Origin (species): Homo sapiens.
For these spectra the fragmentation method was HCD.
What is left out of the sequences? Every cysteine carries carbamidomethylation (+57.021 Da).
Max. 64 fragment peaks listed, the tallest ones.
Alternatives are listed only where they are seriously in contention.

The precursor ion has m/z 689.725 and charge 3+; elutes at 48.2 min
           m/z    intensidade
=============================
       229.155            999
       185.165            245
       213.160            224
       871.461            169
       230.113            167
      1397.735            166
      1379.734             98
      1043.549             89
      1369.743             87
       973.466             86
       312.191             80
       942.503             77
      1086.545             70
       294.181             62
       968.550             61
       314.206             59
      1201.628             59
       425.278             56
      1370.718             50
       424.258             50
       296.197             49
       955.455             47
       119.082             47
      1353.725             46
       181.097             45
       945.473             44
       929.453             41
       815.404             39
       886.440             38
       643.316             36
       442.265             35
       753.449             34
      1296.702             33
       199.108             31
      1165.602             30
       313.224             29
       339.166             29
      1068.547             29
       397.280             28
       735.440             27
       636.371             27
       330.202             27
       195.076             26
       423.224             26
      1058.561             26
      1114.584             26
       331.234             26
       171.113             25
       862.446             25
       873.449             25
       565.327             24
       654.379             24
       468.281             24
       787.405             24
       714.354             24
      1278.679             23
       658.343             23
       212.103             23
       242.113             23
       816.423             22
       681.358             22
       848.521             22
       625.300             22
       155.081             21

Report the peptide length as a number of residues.
A total of 21 residues.

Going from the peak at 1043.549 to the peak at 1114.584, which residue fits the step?
Taking the difference yields 71.035, in agreement with alanine (A), residue mass 71.037.

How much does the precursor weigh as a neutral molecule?
Applying (m/z − 1.00728) × 3 yields 2066.153 Da.

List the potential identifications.
LVTQPTLLSATAGRPSGSTPL [fairly high, 90%]

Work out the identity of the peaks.
- y2, 229.155
- y3, 330.202
- y7, 658.343
- y9, 871.461
- y10, 942.503
- y11, 1043.549
- y12, 1114.584
- y13, 1201.628
- b2, 213.160
- b3, 314.206
- b4, 442.265
- b7, 753.449
- y3-H2O, 312.191
- y14-H2O, 1296.702
- b3-H2O, 296.197
- b4-H2O, 424.258
- b7-H2O, 735.440
- b8-H2O, 848.521
- a2, 185.165
- internal PT-CO, 171.113
- internal PT-H2O, 181.097
- internal PT, 199.108
- internal TQ-H2O, 212.103
- internal TQ, 230.113
- internal PSG, 242.113
- internal PTLL, 425.278